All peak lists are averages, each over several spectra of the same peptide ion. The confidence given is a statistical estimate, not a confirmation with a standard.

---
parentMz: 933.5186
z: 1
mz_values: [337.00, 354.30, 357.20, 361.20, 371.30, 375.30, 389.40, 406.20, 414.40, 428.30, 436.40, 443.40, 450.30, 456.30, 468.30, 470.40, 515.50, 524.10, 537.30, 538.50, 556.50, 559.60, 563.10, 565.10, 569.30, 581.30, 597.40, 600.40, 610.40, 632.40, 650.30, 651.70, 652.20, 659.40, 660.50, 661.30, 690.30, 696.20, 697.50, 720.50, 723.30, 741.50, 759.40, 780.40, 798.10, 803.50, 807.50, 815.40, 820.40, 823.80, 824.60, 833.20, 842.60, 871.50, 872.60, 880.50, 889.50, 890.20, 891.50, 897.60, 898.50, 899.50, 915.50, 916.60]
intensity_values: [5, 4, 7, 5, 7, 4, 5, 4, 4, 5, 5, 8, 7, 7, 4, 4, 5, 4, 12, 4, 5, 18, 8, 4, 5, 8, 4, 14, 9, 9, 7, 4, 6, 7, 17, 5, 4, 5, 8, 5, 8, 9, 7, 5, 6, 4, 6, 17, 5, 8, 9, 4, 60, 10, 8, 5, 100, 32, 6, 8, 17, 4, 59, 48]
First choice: LC[Carbamidomethyl]TVATLR (confidence 99%)
Modified residues: carbamidomethylation on C2
Bond coverage: 1 of 7
From protein: Albumin (ALB, P02768)
Interpreted peaks: y(6) at 660.50, b(7)-H2O at 741.50, parent-H2O at 915.50

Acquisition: The biological source of the sample is Homo sapiens. Fragmentation method: CID. Fragments were measured at unit resolution, so match them within 0.5 m/z.